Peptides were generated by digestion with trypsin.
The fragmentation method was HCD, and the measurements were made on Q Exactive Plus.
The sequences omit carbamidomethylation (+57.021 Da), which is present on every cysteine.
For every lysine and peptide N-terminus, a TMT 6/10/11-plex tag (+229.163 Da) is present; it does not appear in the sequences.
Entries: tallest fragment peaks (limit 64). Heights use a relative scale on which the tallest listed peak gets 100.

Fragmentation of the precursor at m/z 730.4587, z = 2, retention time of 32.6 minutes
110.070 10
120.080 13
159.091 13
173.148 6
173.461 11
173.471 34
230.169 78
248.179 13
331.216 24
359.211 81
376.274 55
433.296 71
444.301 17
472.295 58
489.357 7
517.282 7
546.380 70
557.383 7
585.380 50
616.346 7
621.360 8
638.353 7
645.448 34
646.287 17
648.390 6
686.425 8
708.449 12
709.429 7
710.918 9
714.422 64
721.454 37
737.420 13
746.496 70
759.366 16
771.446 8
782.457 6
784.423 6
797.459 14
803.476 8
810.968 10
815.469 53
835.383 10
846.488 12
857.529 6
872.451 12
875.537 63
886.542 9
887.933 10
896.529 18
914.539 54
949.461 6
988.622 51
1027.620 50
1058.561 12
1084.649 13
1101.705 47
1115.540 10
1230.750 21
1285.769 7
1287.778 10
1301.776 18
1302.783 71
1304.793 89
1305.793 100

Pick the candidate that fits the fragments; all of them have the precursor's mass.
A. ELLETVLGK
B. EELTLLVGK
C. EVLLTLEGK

Result: A, ELLETVLGK.

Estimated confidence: near certain, 99%
Peak annotations: 230.17: tag ion | 331.22: a1 | 359.21: b1 | 376.27: y1 | 433.30: y2 | 444.30: a2 | 472.30: b2 | 546.38: y3 | 557.38: a3 | 585.38: b3 | 645.45: y4 | 686.43: a4 | 714.42: b4 | 721.45: prec-H2O++ | 746.50: y5 | 797.46: b5-H2O | 815.47: b5 | 857.53: y6-H2O | 875.54: y6 | 886.54: a6 | 896.53: b6-H2O | 914.54: b6 | 988.62: y7 | 1027.62: b7 | 1084.65: b8 | 1101.71: y8